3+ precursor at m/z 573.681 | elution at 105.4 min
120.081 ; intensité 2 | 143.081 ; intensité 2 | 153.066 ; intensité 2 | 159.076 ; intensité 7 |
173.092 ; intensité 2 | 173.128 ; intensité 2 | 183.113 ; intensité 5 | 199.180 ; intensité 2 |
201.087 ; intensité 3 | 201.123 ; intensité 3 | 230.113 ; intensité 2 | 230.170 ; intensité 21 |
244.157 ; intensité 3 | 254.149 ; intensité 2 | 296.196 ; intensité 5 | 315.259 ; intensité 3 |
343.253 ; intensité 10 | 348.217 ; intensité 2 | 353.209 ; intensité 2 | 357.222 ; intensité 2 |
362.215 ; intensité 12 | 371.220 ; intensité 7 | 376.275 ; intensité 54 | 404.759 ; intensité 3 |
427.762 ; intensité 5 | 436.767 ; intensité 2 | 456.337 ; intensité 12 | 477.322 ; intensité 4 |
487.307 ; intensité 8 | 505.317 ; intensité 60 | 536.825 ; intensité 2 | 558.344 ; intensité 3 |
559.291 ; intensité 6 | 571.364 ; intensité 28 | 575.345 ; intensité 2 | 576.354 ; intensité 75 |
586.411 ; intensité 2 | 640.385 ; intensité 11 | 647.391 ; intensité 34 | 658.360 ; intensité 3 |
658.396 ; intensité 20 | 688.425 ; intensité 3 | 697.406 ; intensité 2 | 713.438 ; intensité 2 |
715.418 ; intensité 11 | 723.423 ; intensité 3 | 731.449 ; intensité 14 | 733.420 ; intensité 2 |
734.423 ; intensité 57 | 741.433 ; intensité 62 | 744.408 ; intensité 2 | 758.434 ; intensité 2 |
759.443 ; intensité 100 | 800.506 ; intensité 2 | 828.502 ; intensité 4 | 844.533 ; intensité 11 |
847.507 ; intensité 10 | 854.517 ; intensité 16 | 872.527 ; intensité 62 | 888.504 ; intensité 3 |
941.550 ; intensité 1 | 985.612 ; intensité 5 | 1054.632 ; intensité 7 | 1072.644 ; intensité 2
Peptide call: (tmt)-LIDSTLLSAAEK(tmt)
Probability correct: 0.99
PTMs: a TMT 6/10/11-plex tag on the N-terminus and a TMT 6/10/11-plex tag on K12
Molecular formula: C71[13C]8H137N15[15N]2O24
Theoretical neutral mass: 1718.0231 Da
Matched intensity: 87%
Cleavages seen: 11 of 11
Organism: Drosophila melanogaster
Measured neutral mass: 1718.021 Da
Order not fixed by the main ion series: none
Annotation: 376.275 [y(1)], 505.317 [y(2)], 576.354 [y(3)], 647.391 [y(4)], 734.423 [y(5)], 847.507 [y(6)], 343.253 [b(1)], 456.337 [b(2)], 571.364 [b(3)], 658.396 [b(4)], 759.443 [b(5)], 872.527 [b(6)], 985.612 [b(7)], 1072.644 [b(8)], 487.307 [y(2)-H2O], 244.157 [y(2)-H2O²⁺], 558.344 [y(3)-H2O], 640.385 [b(4)-H2O], 741.433 [b(5)-H2O], 854.517 [b(6)-H2O], 1054.632 [b(8)-H2O], 315.259 [a(1)], 731.449 [a(5)], 844.533 [a(6)], 143.081 [AA internal], 159.076 [SA internal], 173.092 [AE-CO internal], 173.128 [LS-CO internal], 183.113 [LS-H2O internal], 201.087 [AE internal], 201.123 [LS internal], 230.113 [SAA internal], 230.170 [intact tag]

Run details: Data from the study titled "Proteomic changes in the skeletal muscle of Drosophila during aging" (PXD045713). Sample species: Drosophila melanogaster. For digestion, trypsin was used. Precursors were fragmented using HCD; instrument: Orbitrap Fusion.